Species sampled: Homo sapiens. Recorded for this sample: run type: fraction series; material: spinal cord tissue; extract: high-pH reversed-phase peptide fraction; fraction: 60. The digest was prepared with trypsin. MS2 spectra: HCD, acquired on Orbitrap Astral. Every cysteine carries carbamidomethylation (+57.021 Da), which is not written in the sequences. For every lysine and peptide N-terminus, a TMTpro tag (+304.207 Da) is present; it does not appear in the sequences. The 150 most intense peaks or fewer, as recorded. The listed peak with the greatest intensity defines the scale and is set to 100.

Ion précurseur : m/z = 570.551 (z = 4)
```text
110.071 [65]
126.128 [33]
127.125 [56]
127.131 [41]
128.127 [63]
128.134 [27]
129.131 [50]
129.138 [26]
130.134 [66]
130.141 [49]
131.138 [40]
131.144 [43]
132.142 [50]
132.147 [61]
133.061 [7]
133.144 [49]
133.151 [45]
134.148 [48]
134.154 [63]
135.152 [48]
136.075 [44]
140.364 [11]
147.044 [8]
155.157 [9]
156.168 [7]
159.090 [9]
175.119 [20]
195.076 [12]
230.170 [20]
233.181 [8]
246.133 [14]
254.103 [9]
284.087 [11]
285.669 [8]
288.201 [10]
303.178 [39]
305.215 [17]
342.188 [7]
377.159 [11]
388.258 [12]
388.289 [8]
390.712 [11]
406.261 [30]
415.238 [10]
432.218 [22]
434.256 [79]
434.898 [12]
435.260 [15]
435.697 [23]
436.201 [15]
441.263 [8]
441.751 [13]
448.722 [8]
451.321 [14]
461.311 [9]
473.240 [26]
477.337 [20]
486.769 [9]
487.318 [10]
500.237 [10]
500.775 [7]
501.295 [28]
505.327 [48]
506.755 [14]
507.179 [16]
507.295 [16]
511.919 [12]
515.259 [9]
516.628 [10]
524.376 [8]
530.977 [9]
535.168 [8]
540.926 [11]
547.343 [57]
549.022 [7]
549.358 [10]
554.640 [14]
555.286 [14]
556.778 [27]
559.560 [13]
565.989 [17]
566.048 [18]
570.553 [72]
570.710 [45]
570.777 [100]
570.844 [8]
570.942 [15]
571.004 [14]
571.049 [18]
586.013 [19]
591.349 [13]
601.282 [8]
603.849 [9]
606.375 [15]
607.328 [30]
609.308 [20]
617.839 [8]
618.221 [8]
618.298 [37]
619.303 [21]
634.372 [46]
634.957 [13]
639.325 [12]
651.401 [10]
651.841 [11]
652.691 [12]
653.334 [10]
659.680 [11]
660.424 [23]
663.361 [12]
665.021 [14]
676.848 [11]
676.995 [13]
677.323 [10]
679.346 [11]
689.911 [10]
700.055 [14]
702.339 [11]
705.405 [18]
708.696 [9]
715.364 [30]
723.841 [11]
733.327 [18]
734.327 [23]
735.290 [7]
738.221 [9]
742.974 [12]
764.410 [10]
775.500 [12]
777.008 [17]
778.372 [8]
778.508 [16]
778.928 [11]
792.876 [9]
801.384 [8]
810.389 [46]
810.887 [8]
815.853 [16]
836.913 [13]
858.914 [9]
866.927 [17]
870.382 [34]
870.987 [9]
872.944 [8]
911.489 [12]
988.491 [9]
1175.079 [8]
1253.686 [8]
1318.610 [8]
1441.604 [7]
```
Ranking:
1. EILSDDKHDWEQR, probability 99%
PTMs: only the fixed ones
Calculated mass: 2278.1839 Da
Bonds covered: 11 of 12
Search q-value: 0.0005
Protein's organism: Homo sapiens
Measured neutral mass: 2278.175 Da
Assigned peaks:
110.071,imm H
126.128,tag reporter
127.125,tag reporter
127.131,tag reporter
128.127,tag reporter
128.134,tag reporter
129.131,tag reporter
129.138,tag reporter
130.134,tag reporter
130.141,tag reporter
131.138,tag reporter
131.144,tag reporter
132.142,tag reporter
132.147,tag reporter
133.144,tag reporter
133.151,tag reporter
134.148,tag reporter
134.154,tag reporter
135.152,tag reporter
159.090,imm W
175.119,y(1)
303.178,y(2)
305.215,intact tag
406.261,a(1)
432.218,y(3)
434.256,b(1)
434.898,y(7)+++
435.260,b(1) M+1
435.697,y(6)++
436.201,y(6)++ M+1
473.240,y(8)+++
547.343,b(2)
554.640,b(9)+++
566.048,prec-H2O++++
570.553,prec++++
601.282,y(4)-NH3
618.298,y(4)
619.303,y(4) M+1
651.841,y(7)++
659.680,b(11)+++
660.424,b(3)
663.361,DDK internal
705.405,b(7)++
733.327,y(5)
801.384,y(10)-H2O++
810.389,y(10)++
810.887,y(10)++ M+1
866.927,y(11)++
870.382,y(6)